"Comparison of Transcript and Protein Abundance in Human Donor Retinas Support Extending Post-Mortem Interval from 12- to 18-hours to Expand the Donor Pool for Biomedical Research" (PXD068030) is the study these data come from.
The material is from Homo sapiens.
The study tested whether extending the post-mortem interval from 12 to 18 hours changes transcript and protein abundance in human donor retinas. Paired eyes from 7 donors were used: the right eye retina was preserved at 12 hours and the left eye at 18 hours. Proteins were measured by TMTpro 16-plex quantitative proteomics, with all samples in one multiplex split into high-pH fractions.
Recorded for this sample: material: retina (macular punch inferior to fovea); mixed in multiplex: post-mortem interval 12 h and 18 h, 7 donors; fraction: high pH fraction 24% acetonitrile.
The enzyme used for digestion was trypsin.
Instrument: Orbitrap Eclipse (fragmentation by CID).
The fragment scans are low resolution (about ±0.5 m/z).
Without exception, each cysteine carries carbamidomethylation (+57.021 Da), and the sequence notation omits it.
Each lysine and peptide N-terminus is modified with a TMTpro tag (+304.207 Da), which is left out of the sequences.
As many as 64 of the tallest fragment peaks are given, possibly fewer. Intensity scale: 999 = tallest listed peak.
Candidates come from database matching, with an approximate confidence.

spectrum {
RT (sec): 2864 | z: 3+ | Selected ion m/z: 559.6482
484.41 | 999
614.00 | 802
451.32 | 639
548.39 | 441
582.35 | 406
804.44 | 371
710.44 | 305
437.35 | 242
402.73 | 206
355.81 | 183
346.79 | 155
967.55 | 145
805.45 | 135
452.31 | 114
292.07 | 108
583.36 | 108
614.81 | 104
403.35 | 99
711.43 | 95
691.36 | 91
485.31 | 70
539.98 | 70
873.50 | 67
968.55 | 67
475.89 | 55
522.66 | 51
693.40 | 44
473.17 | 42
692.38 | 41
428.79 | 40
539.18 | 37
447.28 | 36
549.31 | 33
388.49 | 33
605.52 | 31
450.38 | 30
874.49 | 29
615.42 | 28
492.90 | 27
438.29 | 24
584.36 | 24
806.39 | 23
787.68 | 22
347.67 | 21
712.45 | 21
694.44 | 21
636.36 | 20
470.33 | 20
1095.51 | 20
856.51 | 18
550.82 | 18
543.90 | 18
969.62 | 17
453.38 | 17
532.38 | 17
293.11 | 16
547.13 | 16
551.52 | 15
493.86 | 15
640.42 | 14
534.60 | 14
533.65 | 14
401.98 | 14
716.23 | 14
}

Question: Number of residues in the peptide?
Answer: 9 residues.

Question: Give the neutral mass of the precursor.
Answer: The calculation (m/z − 1.00728) × 3 returns 1675.923 Da.

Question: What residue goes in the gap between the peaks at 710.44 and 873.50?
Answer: The two peaks differ by 163.06; this matches tyrosine (Y), residue mass 163.06.

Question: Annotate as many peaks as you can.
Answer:
y3²⁺	355.81
b5²⁺	402.73
y4²⁺	437.35
y1	451.32
y1+i	452.31
b6²⁺	484.41
b7²⁺	548.39
y2	582.35
y2+i	583.36
b8²⁺	614.00
b4	691.36
y3-NH3	693.40
y3-NH3+i	694.44
y3	710.44
y3+i	711.43
b5	804.44
b5+i	805.45
y4	873.50
y4+i	874.49
b6	967.55
b6+i	968.55

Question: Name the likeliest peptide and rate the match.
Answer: GTNNLYQMK [very strong]